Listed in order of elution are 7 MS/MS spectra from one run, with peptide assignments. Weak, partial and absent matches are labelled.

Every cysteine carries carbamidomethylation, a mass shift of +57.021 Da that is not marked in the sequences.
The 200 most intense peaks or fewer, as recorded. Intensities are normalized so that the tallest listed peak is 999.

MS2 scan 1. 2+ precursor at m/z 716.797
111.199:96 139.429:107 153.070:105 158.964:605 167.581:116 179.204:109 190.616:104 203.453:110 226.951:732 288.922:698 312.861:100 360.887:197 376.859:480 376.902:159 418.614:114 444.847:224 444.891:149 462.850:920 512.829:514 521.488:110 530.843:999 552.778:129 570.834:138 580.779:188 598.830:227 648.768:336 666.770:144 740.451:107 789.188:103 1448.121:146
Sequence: none found

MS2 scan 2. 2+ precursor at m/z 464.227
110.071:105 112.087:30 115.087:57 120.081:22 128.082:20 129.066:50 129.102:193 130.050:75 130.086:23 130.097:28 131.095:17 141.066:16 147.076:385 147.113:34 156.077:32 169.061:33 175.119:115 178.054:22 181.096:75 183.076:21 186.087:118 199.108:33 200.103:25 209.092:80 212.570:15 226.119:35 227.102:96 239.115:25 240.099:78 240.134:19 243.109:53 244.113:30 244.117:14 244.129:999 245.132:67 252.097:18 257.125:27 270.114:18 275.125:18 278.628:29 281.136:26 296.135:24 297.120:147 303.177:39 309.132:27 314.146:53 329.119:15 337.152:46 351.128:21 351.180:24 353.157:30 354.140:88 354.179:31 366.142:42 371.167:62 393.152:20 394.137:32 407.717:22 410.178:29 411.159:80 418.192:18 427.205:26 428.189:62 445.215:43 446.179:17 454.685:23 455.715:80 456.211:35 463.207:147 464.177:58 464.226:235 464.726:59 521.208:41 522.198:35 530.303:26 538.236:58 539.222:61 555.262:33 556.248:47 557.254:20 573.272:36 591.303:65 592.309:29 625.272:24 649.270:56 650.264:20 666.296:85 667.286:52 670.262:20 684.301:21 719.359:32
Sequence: unknown

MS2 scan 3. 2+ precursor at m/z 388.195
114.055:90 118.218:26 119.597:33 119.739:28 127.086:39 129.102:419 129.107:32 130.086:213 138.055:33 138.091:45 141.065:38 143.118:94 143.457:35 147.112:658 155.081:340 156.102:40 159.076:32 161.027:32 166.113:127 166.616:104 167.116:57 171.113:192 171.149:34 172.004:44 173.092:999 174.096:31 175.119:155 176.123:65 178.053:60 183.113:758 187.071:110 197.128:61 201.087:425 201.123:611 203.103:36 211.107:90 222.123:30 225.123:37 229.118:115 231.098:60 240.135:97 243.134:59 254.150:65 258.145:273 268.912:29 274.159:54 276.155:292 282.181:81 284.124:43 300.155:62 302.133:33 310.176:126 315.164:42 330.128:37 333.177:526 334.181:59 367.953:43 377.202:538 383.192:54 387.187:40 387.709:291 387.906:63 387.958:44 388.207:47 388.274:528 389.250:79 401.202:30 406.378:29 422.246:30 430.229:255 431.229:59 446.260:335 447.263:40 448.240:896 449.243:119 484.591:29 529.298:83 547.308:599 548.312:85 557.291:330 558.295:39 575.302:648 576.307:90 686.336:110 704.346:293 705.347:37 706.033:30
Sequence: AEELGEK (prob. 95%)
Order not shown by the fragments: none
Matched peaks: 173.092 a2; 147.112 y1; 575.302 y5; 333.177 y3; 201.087 b2; 129.102 y1-18; 446.260 y4; 557.291 y5-18; 704.346 y6; 276.155 y2; 258.145 y2-18; 130.086 y1-17; 171.113 internal-LG; 686.336 y6-18; 187.071 internal-GE; 143.118 internal-LG-28; 576.307 y5 iso1; 300.155 internal-ELG; 334.181 y3 iso1; 243.134 internal-EL; 315.164 y3-18; 447.263 y4 iso1; 558.295 y5-18 iso1; 330.128 b3; 705.347 y6 iso1; 225.123 internal-EL-18; 302.133 a3; 159.076 internal-GE-28; 174.096 a2 iso1

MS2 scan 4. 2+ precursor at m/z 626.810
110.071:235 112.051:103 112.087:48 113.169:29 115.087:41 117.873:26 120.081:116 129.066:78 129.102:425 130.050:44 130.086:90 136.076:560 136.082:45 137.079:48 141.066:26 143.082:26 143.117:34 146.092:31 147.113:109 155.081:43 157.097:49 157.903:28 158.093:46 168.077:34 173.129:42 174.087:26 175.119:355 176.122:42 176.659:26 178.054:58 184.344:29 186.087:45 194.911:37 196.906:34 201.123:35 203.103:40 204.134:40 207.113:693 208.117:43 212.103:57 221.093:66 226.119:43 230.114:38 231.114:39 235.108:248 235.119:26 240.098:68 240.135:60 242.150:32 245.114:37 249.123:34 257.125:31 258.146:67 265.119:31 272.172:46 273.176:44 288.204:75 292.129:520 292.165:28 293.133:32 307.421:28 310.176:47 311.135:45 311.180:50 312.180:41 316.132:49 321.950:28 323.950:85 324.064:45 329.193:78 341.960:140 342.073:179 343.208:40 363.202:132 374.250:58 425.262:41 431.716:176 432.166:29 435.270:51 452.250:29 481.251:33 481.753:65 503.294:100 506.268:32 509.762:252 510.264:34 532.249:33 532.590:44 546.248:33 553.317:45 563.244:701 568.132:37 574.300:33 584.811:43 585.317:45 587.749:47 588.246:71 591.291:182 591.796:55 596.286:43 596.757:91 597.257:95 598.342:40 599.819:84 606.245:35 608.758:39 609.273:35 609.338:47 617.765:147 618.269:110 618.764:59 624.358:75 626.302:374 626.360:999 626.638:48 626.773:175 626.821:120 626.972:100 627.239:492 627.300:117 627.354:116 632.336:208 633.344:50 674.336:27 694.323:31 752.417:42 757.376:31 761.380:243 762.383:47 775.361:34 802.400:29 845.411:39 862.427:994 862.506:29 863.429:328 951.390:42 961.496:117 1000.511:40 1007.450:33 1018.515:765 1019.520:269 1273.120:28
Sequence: none found

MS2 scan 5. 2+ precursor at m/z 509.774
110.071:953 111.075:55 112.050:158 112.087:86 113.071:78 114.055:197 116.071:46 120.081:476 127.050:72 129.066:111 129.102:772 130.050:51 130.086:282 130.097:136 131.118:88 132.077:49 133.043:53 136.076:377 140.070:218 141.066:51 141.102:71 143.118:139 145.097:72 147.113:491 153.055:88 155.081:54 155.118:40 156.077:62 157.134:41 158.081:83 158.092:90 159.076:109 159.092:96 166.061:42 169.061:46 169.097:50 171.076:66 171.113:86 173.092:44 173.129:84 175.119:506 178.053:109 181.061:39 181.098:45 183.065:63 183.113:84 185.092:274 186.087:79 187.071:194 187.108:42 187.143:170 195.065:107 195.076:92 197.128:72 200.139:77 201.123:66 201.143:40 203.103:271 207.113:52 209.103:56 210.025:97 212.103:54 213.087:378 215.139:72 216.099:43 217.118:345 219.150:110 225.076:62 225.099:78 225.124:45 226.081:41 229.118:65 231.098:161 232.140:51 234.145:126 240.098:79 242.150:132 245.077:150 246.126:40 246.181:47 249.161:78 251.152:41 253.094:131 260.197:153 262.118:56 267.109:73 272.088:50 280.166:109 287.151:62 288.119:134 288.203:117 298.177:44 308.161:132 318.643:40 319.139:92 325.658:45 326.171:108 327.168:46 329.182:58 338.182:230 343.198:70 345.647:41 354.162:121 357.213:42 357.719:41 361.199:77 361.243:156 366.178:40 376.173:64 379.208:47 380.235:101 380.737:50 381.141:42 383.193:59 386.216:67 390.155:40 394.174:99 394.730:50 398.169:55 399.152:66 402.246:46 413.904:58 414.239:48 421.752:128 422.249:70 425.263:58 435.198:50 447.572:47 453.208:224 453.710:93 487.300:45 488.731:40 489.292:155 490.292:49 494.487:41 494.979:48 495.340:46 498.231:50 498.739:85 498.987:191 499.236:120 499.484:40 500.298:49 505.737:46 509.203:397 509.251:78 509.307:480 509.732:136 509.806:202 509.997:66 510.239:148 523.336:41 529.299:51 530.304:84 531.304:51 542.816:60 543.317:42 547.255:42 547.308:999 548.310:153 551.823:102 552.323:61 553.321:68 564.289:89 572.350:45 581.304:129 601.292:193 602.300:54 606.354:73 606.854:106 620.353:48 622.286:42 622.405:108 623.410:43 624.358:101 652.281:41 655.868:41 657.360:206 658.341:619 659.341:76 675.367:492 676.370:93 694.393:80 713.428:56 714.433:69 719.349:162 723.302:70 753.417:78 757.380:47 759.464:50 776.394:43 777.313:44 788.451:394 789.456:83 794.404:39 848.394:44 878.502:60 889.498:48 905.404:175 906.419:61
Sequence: ETLQGETLK (prob. 95%)
Order not shown by the fragments: G5-E6
Matched peaks: 547.308 y5; 129.102 y1-18; 658.341 y6-17; 675.367 y6; 147.113 y1; 788.451 y7; 213.087 b2-18; 130.086 y1-17; 203.103 a2; 657.360 y6-18; 231.098 b2; 361.243 y3; 260.197 y2; 548.310 y5 iso1; 288.119 internal-GET; 326.171 b3-18; 676.370 y6 iso1; 789.456 y7 iso1; 659.341 y6-17 iso1; 343.198 internal-TLQ; 386.216 y7-17^2; 329.182 y6-18^2; 529.299 y5-18; 394.730 y7^2; 889.498 y8

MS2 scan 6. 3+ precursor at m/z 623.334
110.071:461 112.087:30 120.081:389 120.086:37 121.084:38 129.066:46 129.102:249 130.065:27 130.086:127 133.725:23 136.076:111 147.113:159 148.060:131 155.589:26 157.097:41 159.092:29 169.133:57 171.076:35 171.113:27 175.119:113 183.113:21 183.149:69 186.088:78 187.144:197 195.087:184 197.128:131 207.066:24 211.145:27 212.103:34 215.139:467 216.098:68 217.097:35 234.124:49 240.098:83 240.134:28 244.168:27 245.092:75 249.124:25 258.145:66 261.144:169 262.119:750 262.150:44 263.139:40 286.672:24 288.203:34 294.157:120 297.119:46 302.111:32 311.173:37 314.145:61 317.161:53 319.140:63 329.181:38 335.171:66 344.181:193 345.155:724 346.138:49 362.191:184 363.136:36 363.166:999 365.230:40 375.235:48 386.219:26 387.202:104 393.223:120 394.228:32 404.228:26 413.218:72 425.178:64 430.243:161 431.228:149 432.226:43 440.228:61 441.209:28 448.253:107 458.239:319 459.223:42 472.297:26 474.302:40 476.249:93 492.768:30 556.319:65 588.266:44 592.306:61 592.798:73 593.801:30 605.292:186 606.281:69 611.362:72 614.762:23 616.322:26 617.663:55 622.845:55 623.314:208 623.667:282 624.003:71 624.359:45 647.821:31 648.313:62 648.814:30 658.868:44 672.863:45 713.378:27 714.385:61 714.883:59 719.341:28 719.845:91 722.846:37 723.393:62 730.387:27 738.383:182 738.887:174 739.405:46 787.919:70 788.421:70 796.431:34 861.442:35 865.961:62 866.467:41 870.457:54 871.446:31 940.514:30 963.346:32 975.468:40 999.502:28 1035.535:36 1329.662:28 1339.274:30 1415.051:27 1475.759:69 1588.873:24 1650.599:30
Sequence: HGVVPTCGRPLGLTFEK (prob. 85%)
Order not shown by the fragments: P5-G12, F15-E16
Matched peaks: 110.071 Imm-H; 120.081 Imm-F; 129.102 y1-18; 195.087 b2; 738.383 y13^2; 738.887 y13^2 iso1; 147.113 y1; 130.086 y1-17; 393.223 b4; 294.157 b3; 787.919 y14^2; 788.421 y14^2 iso1; 1475.759 y13; 258.145 y2-18; 865.961 y16^2; 723.393 b14^2; 714.385 b14-18^2; 714.883 b14-18^2 iso1; 617.663 parent-17^3; 672.863 b13^2; 866.467 y16^2 iso1; 365.230 a4; 121.084 Imm-F iso1; 861.442 b16^2; 394.228 b4 iso1; 112.087 Imm-R-17; 616.322 b12^2

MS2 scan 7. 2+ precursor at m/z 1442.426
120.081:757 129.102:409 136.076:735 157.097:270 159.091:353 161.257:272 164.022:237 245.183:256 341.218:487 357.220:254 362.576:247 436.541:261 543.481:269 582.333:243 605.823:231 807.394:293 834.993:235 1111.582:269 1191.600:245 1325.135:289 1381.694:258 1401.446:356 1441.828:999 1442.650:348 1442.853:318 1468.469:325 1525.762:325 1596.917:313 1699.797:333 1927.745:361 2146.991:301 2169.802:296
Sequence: no reliable match

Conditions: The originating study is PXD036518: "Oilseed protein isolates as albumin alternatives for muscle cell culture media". Conditions of this sample: organism: Brassica napus; material: rapeseed protein isolate; extract: alkaline extraction, acid precipitation, soluble at pH 7.2, ultrafiltration 3 kDa. The digesting enzyme was trypsin. Run on Orbitrap Exploris 480, fragmented with HCD.